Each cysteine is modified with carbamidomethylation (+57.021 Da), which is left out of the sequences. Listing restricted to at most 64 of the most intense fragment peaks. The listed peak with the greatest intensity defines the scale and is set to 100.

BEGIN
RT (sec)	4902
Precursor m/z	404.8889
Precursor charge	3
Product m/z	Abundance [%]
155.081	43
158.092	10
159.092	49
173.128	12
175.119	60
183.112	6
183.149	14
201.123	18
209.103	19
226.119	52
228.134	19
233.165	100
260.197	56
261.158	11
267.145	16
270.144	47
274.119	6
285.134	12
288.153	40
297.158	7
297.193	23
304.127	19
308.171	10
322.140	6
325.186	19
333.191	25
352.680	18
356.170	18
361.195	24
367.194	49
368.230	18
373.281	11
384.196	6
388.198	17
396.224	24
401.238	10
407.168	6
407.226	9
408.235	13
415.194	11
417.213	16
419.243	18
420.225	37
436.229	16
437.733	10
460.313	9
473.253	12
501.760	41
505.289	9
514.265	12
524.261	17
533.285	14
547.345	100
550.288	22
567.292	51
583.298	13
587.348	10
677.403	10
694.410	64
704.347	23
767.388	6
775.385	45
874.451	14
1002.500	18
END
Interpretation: LPGAVAHFSWK - 0.99
Formula: C59H85N15O13 | Precursor error: -0.2 ppm | Matched intensity: 40% | Bond coverage: 9 of 10 | Organism: Ruegeria pomeroyi
Marked peaks: 333.191 y2 | 420.225 y3 | 567.292 y4 | 704.347 y5 | 352.680 y5++ | 775.385 y6 | 388.198 y6++ | 874.451 y7 | 437.733 y7++ | 473.253 y8++ | 1002.500 y9 | 501.760 y9++ | 550.288 y10++ | 367.194 y10+++ | 183.149 a2 | 226.119 internal PGA | 228.134 internal GAV | 308.171 internal VAH | 325.186 internal PGAV | 356.170 internal AHF | 396.224 internal PGAVA | 533.285 internal PGAVAH | 159.092 immonium W
Probable second peptide in the scan: LFSSILK (2+), giving 260.197 y2 | 261.158 b2 | 373.281 y3 | 460.313 y4 | 547.345 y5 | 694.410 y6

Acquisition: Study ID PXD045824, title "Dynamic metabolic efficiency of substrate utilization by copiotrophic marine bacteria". The study's record names Alteromonas macleodii and Ruegeria pomeroyi DSS-3. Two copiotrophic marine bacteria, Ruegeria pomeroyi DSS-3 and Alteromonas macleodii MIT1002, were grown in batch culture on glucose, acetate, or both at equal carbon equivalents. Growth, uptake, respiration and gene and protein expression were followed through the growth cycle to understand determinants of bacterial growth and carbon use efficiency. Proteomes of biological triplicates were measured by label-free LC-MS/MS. Recorded for this sample: strain: DSS-3; material: cells; medium: glucose + acetate. Peptides were generated by digestion with trypsin. Which instrument? Orbitrap Fusion.